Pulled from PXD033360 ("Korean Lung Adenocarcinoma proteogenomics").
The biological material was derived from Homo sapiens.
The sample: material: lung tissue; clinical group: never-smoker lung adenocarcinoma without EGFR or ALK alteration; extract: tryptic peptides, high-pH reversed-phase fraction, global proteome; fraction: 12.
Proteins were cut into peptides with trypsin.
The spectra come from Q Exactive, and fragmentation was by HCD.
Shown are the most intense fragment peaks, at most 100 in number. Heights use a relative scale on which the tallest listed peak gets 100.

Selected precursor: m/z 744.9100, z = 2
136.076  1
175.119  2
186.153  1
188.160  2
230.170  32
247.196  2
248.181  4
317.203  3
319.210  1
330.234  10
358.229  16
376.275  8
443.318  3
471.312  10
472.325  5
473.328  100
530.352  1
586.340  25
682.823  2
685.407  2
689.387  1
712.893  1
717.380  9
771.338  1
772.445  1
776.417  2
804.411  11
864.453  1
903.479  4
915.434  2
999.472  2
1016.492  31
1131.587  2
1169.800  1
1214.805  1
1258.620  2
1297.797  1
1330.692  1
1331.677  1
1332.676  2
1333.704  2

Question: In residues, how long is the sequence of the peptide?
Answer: 9 amino acid residues.

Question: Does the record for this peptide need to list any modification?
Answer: Yes, a TMT 6/10/11-plex tag on the N-terminus and a TMT 6/10/11-plex tag on K9.

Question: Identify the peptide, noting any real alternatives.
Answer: [+229.1629]-QLDMSPDPK[+229.1629]
Estimated confidence: 99%

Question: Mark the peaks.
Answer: 230.17 is cleaved tag, 330.23 is a(1), 358.23 is b(1), 376.28 is y(1), 443.32 is a(2), 471.31 is b(2), 473.33 is y(2), 586.34 is b(3), 685.41 is y(4), 689.39 is a(4), 717.38 is b(4), 772.45 is y(5), 776.42 is a(5), 804.41 is b(5), 903.48 is y(6), 999.47 is b(7)-NH3, 1016.49 is b(7), 1131.59 is y(8)

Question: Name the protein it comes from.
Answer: Collagen alpha-3(VI) chain (COL6A3, P12111), residues 2648 to 2656.

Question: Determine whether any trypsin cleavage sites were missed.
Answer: It has none.

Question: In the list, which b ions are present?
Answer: b1, b2, b3, b4, b5 and b7.